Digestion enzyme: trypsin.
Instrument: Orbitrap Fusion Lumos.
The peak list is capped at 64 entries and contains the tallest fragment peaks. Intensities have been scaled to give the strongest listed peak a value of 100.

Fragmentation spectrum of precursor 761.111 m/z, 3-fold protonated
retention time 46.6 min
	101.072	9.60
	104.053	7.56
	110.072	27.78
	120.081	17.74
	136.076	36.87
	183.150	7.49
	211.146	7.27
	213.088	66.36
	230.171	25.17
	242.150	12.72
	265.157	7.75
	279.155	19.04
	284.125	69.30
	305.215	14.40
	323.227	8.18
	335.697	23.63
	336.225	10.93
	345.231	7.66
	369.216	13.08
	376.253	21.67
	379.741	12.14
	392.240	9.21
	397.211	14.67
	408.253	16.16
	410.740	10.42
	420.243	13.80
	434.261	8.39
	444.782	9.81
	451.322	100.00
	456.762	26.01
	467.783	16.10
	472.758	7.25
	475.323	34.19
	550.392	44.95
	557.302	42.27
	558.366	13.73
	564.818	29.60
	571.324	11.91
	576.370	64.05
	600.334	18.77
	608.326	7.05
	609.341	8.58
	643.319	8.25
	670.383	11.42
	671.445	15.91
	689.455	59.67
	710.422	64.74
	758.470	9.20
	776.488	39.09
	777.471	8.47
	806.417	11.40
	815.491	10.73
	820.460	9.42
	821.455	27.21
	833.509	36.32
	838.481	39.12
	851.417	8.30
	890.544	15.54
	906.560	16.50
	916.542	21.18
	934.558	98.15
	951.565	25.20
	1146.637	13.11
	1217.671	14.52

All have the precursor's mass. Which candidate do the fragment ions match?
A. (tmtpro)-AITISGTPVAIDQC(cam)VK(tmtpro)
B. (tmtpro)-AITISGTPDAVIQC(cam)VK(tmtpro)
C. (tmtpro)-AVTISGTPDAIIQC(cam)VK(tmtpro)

Pick C, (tmtpro)-AVTISGTPDAIIQC(cam)VK(tmtpro). b and y ions matched: 5 for A, 6 for B and 14 for C.

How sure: confident
Fragment matches:
y1 451.322
y2 550.392
y3 710.422
y4 838.481
y5 951.565
b1 376.253
b2 475.323
b3 576.370
b4 689.455
b5 776.488
b6 833.509
b7 934.558
b9 1146.637
b10 1217.671
y4-NH3 821.455
b4-H2O 671.445
b5-H2O 758.470
b6-H2O 815.491
b7-H2O 916.542
a7 906.560
internal-PD 213.088
internal-IQ 242.150
internal-PDA 284.125
internal-PDAI 397.211
immonium Q 101.072
cleaved tag 305.215